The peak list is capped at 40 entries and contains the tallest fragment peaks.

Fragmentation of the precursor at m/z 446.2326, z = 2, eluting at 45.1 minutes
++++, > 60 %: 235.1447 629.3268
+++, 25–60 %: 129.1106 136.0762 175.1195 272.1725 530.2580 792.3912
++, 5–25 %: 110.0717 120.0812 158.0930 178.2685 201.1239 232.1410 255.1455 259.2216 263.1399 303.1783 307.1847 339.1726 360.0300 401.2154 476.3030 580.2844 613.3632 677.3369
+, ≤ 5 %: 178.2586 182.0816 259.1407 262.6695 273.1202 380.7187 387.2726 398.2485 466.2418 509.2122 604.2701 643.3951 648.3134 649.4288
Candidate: VYVEEPR
Confidence: 99%
Mods: none | Chemical formula: C40H62N10O13 | Calculated monoisotopic mass: 890.4498 Da | Share of listed intensity explained: 67% | Backbone bonds with an ion: 6 of 6 | Protein match: Lectin-like protein BA14k (RHE_CH03006, Q2K5W3) | Residues: 91-97 | Species: Rhizobium etli | Observed mass: 890.451 Da | Order not shown by the fragments: none
Interpreted peaks:
Imm-Y	136.0762
y1-NH3	158.0930
y1	175.1195
a2	235.1447
y2-NH3	255.1455
b2	263.1399
y2	272.1725
y3	401.2154
y4	530.2580
y5	629.3268
y6	792.3912

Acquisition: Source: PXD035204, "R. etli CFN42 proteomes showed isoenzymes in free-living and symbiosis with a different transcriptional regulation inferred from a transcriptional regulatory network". Source organism: Rhizobium etli CFN 42. Conditions of this sample: strain: CFN42; material: free-living cells; setting: free-living culture; time: 6 h growth; medium: minimal medium with ammonium chloride and succinate. Digest: trypsin. Fragment spectra were generated by HCD and measured on LTQ.